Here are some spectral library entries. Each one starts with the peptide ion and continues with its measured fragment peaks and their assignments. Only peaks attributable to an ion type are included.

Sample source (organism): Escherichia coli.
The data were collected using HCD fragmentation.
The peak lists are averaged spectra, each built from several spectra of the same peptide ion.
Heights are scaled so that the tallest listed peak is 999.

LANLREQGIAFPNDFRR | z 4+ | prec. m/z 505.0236
(157.134 287) [a2]
(175.119 180) [y1]
(185.128 142) [b2]
(239.648 293) [y3 2+]
(327.130 32) [int(PND)]
(394.197 92) [y6-NH3 2+]
(402.710 308) [y6 2+]
(476.244 113) [y7 2+]
(478.290 44) [y3]
(511.762 188) [y8 2+]
(535.947 70) [y13 3+]
(568.301 40) [y9 2+]
(573.641 142) [y14 3+]
(596.815 102) [y10 2+]
(611.656 894) [y15 3+]
(635.335 999) [y16 3+]
(652.332 30) [y11-NH3 2+]
(660.845 39) [y11 2+]
(690.334 43) [y5-NH3]
(725.366 77) [y12 2+]
(786.397 89) [y6-H2O]
(787.387 187) [y6-NH3]
(794.903 40) [y13-NH3 2+]
(804.411 139) [y6]
(865.448 45) [b8-NH3]
(1005.493 30) [y8-NH3]
Match probability: 0.99

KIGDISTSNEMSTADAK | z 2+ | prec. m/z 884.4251
(129.102 999) [y1-H2O]
(130.086 182) [y1-NH3]
(147.113 307) [y1]
(201.123 83) [y2-NH3]
(218.150 584) [y2]
(242.187 95) [b2]
(333.177 219) [y3]
(396.224 87) [b4-H2O]
(404.216 154) [y4]
(414.236 318) [b4]
(499.324 138) [a5]
(505.263 134) [y5]
(527.319 148) [b5]
(592.297 291) [y6]
(723.335 227) [y7]
(852.382 94) [y8]
(875.421 348) [prec-H2O 2+]
(966.425 110) [y9]
(1053.452 233) [y10]
(1154.500 231) [y11]
(1176.556 267) [b11]
(1241.534 547) [y12]
(1354.618 233) [y13]
(1435.668 85) [b14]
(1526.668 392) [y15]
(1550.697 194) [b15]
Match probability: 0.99